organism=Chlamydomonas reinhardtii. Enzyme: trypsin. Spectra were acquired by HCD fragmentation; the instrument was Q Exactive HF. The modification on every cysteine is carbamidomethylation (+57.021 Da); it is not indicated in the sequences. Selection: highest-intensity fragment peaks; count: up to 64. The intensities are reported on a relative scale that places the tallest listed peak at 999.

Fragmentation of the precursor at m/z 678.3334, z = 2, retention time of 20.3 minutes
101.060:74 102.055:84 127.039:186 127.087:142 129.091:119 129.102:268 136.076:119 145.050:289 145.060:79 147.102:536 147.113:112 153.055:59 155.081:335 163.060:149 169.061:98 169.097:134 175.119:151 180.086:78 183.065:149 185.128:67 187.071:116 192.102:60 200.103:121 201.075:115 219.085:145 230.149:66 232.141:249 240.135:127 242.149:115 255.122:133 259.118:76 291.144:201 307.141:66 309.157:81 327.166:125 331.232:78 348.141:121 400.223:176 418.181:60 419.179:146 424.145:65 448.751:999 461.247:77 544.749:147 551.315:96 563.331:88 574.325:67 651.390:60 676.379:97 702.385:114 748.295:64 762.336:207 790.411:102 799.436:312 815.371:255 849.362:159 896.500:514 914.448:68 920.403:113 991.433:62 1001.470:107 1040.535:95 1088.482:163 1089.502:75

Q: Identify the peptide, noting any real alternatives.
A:
* EGEGSPPGALGGATR	very high

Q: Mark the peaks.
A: 175.119 (y1+), 461.247 (y5+), 574.325 (y6+), 702.385 (y8+), 799.436 (y9+), 400.223 (y9++), 896.500 (y10+), 448.751 (y10++), 1040.535 (y12+), 187.071 (b2+), 169.061 (b2-H2O+), 991.433 (b12-H2O+), 102.055 (a1+), 242.149 (int. GAL)

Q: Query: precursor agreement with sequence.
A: We calculate m/z 678.3311, so the error is +3.3 ppm.